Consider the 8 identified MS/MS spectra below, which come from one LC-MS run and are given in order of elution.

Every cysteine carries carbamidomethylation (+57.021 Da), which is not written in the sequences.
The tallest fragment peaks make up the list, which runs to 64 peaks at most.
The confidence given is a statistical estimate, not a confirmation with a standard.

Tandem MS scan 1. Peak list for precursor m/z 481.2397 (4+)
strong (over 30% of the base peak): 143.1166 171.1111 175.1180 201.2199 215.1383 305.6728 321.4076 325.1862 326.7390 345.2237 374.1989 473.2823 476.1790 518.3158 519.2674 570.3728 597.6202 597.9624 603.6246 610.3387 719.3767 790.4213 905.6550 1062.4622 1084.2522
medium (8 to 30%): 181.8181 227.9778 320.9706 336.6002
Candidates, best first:
1) LCERPVASFDHHQAVR [0.90]
What each peak is: 175.1180: y1, 305.6728: y5(2+), 345.2237: y3, 374.1989: y6(2+), 473.2823: y4, 603.6246: y15(3+), 610.3387: y5

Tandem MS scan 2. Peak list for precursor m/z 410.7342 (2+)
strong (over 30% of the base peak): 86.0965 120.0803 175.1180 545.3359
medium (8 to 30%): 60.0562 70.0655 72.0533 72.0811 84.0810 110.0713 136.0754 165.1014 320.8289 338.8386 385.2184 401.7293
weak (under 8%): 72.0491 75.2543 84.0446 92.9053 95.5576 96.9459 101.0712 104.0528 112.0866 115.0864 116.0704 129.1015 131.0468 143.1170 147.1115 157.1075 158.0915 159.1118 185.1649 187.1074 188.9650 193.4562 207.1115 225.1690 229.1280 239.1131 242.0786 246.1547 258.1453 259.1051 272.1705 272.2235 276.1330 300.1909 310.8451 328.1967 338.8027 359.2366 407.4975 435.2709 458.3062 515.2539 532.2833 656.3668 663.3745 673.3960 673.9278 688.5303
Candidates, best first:
1) FQSVLAR [0.99]
What each peak is: 72.0811: imm(V), 84.0446: imm(Q-17), 86.0965: imm(L/I), 101.0712: imm(Q), 112.0866: imm(R-17), 120.0803: imm(F), 157.1075: y1-18, 158.0915: y1-17, 159.1118: int(SV-28), 175.1180: y1, 187.1074: int(SV), 229.1280: y2-17, 246.1547: y2, 259.1051: b2-17, 276.1330: b2, 300.1909: int(SVL), 328.1967: y6-18(2+), 359.2366: y3, 401.7293: p-18(2+), 458.3062: y4, 545.3359: y5, 656.3668: y6-17, 673.3960: y6

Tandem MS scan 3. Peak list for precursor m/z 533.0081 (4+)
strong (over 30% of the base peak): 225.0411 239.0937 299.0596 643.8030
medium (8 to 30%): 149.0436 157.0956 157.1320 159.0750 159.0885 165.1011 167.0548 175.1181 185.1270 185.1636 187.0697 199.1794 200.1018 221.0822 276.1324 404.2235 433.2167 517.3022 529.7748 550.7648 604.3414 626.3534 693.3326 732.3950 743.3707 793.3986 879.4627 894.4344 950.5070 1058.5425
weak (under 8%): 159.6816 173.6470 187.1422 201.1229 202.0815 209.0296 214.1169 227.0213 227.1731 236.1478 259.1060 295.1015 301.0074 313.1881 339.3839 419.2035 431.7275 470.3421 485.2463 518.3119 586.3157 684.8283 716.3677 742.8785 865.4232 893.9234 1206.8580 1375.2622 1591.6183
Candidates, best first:
1) GVGEGGSTVVWMSHGDRIER [0.99]
What each peak is: 157.0956: b2, 175.1181: y1, 202.0815: int(GGS), 214.1169: b3, 433.2167: y7-17(2+), 485.2463: y8(2+), 550.7648: y9(2+), 643.8030: y10(2+), 684.8283: y11-17(2+), 693.3326: y11(2+), 742.8785: y12(2+), 793.3986: y13(2+), 865.4232: y15(2+), 893.9234: y16(2+)
Looks chimeric with: LAFQSLTQR (2+), giving 185.1270: b2, 404.2235: y3, 604.3414: y5, 732.3950: y6, 879.4627: y7, 950.5070: y8

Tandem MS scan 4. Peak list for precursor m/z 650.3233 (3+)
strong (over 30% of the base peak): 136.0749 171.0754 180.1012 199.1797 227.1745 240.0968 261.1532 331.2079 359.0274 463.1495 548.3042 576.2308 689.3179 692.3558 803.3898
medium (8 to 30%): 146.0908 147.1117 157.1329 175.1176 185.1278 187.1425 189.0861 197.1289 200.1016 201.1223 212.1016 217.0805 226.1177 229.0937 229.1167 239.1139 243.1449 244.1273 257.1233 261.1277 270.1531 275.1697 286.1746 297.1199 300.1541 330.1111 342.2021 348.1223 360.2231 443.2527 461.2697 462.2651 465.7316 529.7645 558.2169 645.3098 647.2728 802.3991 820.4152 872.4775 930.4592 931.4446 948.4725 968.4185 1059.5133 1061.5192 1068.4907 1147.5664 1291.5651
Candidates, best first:
1) IIDTMDLAQQQGSSTVNK [0.99]
What each peak is: 147.1117: y1, 157.1329: int(LA-28), 171.0754: int(ST-18), 185.1278: int(LA), 189.0861: int(ST), 199.1797: a2, 200.1016: int(AQ), 201.1223: int(TV), 217.0805: int(DT), 227.1745: b2, 229.1167: int(ID), 243.1449: y2-18, 244.1273: y2-17, 257.1233: int(QQ), 261.1532: y2, 300.1541: int(DLA), 330.1111: int(DTM-18), 342.2021: b3, 348.1223: int(DTM), 360.2231: y3, 443.2527: b4, 461.2697: y4, 463.1495: int(DTMD), 465.7316: y9-18(2+), 529.7645: y10-18(2+), 548.3042: y5, 689.3179: b6, 692.3558: y7, 802.3991: b7, 803.3898: y8-17, 820.4152: y8, 930.4592: y9-18, 931.4446: y9-17, 948.4725: y9, 1059.5133: y10-17, 1147.5664: y11

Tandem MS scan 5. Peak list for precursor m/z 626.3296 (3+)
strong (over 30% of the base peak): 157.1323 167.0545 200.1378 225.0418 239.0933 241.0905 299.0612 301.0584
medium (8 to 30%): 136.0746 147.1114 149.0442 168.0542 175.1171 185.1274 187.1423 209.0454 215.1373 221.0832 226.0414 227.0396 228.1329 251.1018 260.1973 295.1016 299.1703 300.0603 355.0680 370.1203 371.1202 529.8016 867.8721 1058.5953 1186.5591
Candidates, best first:
1) LANIEDYPEFRPTALK [0.90]
What each peak is: 136.0746: imm(Y), 147.1114: y1, 157.1323: a2, 185.1274: b2, 260.1973: y2, 299.1703: b3, 529.8016: y9(2+), 1058.5953: y9

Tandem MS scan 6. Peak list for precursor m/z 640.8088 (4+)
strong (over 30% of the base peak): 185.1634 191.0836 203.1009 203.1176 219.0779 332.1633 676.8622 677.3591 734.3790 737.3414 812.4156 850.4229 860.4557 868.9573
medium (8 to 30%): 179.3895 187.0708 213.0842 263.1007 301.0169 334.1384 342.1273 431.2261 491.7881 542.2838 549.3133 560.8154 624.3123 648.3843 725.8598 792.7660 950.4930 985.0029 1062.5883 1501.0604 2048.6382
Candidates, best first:
1) ADFMETELGVDTMHNRPILNTR [0.90]
What each peak is: 187.0708: b2, 334.1384: b3, 560.8154: y9(2+), 676.8622: y11(2+), 677.3591: y11(2+) isotope, 725.8598: y12-17(2+), 734.3790: y12(2+), 812.4156: y14(2+), 860.4557: y15-17(2+), 868.9573: y15(2+)

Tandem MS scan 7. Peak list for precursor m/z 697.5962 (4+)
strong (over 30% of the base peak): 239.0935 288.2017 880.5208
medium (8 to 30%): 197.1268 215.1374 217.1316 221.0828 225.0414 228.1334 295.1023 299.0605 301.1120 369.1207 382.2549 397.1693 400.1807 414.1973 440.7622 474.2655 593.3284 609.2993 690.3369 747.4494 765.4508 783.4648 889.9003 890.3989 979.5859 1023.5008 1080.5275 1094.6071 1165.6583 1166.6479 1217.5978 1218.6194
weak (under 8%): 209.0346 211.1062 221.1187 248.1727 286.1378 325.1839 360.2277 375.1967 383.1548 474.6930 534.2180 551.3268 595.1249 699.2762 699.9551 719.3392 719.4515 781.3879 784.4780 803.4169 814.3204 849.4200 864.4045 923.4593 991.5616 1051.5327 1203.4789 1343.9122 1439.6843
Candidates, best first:
1) ELLGRPVPFPEDGYHGGYITDVAER [0.90]
What each peak is: 215.1374: a2, 286.1378: int(DVA), 325.1839: b6-17(2+), 375.1967: y3, 474.2655: y4, 551.3268: b5-18, 609.2993: y11(2+), 690.3369: y6, 719.3392: y13(2+), 747.4494: b7-18, 765.4508: b7, 803.4169: y7, 889.9003: y16(2+), 890.3989: y16(2+) isotope, 991.5616: b9-18, 1023.5008: y9, 1080.5275: y10, 1217.5978: y11
Looks chimeric with: LNADVPPLVADLR (2+), giving 228.1334: b2, 288.2017: y2, 414.1973: b4, 783.4648: y7, 880.5208: y8, 979.5859: y9, 1165.6583: y11

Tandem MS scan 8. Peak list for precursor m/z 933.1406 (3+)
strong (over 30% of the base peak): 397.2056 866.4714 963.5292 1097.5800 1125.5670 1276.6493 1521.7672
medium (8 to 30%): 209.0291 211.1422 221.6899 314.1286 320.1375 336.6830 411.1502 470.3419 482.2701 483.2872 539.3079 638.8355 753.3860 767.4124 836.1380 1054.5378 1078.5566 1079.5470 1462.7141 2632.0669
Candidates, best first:
1) RGPIEEALMGAPIADPTDPVEVGHVAR [0.90]
What each peak is: 211.1422: int(PI), 397.2056: int(GPIE), 482.2701: y9(2+), 539.3079: y5, 638.8355: y12(2+), 753.3860: b7, 767.4124: y7, 866.4714: b8, 963.5292: y9, 1054.5378: b10, 1078.5566: y10, 1097.5800: a11, 1125.5670: b11, 1276.6493: y12, 1462.7141: y14, 1521.7672: b15

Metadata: The analysed material came from Nitrospira moscoviensis. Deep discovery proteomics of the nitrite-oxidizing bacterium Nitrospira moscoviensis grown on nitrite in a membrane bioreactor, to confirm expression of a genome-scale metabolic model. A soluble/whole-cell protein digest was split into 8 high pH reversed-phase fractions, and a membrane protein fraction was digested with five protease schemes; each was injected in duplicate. The sample: run type: fraction series; strain: M-1; genome: NZ_CP011801.1; material: cells; medium: NOB mineral salts medium with nitrite; setting: membrane bioreactor, steady state; extract: soluble protein fraction, high pH reversed-phase fractionated; fraction: high pH fraction 5. For digestion, trypsin was used. Instrument of acquisition: Q Exactive.